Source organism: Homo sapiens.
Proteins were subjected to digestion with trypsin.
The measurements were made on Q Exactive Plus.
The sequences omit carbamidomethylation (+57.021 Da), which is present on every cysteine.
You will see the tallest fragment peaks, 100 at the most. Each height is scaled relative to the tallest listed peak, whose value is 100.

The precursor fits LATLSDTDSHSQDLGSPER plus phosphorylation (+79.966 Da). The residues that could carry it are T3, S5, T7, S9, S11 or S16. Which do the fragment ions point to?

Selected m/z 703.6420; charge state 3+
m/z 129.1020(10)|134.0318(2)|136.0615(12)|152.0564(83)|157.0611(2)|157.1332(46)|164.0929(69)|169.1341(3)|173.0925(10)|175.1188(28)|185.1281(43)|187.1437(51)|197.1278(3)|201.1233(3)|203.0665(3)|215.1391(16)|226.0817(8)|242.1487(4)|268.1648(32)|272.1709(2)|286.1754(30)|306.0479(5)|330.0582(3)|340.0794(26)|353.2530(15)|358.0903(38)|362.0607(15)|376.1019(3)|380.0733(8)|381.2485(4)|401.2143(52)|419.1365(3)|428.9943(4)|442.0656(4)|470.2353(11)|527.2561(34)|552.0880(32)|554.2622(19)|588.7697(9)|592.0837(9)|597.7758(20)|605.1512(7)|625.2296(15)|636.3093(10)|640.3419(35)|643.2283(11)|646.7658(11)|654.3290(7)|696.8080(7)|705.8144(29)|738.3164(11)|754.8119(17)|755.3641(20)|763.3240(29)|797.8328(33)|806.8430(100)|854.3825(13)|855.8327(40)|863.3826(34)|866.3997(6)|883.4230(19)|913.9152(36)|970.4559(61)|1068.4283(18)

Judged by y5 at 625.2296 and y6 at 738.3164, the fit is to S16 and not to S11. Looking at y5 at 625.2296, y6 at 738.3164 and y9 at 1068.4283, the match is with S16, not with S9. S16 fits y5 at 625.2296, y6 at 738.3164 and y9 at 1068.4283; the alternative, T7, fails to. The modified residue is S16: LATLSDTDSHSQDLGS[Phospho]PER.

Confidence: 99%
Annotated peaks:
mz,ion
157.1332,a2
173.0925,internal AT
175.1188,y1
185.1281,b2
187.1437,internal TL-CO
197.1278,internal TL-H2O
201.1233,internal LS
203.0665,internal SD
215.1391,internal TL
268.1648,b3-H2O
286.1754,b3
381.2485,b4-H2O
401.2143,y3
470.2353,y4-H3PO4
527.2561,y5-H3PO4
554.2622,y10-H3PO4++
597.7758,y11-H3PO4++
625.2296,y5
640.3419,y6-H3PO4
646.7658,y11++
705.8144,y13-H3PO4++
738.3164,y6
755.3641,y7-H3PO4
763.3240,y14-H3PO4++
806.8430,y15-H3PO4++
855.8327,y15++
863.3826,y16-H3PO4++
883.4230,y8-H3PO4
913.9152,y17-H3PO4++
970.4559,y9-H3PO4
1068.4283,y9